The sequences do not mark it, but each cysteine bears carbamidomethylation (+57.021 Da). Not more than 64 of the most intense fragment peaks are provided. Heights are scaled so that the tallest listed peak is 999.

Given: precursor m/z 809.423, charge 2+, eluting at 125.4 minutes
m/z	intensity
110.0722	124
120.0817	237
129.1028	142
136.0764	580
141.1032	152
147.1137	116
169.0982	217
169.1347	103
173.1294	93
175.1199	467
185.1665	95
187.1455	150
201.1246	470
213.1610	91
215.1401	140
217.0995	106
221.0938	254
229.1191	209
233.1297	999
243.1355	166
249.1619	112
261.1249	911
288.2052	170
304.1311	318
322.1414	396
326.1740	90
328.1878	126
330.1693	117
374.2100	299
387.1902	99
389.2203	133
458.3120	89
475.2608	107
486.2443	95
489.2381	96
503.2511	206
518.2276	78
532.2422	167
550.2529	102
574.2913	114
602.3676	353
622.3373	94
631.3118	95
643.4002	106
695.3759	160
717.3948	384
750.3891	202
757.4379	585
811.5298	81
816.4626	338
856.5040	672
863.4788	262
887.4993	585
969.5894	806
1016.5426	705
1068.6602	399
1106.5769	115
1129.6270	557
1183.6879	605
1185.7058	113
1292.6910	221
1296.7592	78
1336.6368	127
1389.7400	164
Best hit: DIPYLEAVDTNVIR
Assignment confidence: probable
Modified residues: none
Monoisotopic mass: 1616.8410 Da
Share of listed intensity explained: 38%
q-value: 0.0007
Fragment assignments: 136.0764 Imm-Y; 175.1199 y1; 201.1246 a2; 229.1191 b2; 288.2052 y2; 326.1740 b3; 374.2100 IPY internal; 387.1902 AVDT internal; 489.2381 b4; 503.2511 PYLE internal; 574.2913 PYLEA internal; 602.3676 y5; 695.3759 y12²⁺; 717.3948 y6; 816.4626 y7; 887.4993 y8; 1016.5426 y9; 1129.6270 y10; 1292.6910 y11; 1389.7400 y12

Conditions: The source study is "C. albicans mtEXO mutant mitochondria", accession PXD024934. The material is from Candida albicans. Experimental condition: material: isolated mitochondria; extract: FASP trypsin digest. The sample was digested using trypsin. The peptide ions were fragmented by HCD; the mass spectrometer was LTQ Orbitrap Elite.